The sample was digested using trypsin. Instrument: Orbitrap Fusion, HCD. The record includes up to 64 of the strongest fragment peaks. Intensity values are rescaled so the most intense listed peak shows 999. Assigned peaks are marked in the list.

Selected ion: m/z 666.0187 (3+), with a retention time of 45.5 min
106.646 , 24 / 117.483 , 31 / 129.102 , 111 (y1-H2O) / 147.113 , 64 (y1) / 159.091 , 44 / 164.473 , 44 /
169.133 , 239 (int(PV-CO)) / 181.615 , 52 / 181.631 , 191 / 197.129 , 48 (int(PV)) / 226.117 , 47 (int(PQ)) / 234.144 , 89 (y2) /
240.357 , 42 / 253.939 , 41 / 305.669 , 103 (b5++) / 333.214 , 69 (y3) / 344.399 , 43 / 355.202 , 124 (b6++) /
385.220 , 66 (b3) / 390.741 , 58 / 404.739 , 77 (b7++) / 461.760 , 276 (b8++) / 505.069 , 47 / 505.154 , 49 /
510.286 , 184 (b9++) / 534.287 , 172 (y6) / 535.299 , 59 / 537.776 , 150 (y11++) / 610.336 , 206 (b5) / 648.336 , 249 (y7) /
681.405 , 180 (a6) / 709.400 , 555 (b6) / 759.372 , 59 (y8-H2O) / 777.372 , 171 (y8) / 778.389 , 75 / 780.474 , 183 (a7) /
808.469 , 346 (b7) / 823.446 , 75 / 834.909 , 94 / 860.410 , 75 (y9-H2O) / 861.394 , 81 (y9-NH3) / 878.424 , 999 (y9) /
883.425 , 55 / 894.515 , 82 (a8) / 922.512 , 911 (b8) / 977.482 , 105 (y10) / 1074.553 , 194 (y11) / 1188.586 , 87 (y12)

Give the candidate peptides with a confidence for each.
#1 VERPQVVNPVTENGGSVSK, 99%

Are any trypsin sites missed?
Missed sites: 0.

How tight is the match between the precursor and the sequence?
Referenced to the computed m/z of 666.0201, the error is -2.1 ppm.

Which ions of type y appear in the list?
y1, y2, y3, y6, y7, y8, y9, y10, y11 and y12.

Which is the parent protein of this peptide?
Protein CLMP1 (CLMP1, O48802), residues 231 to 249.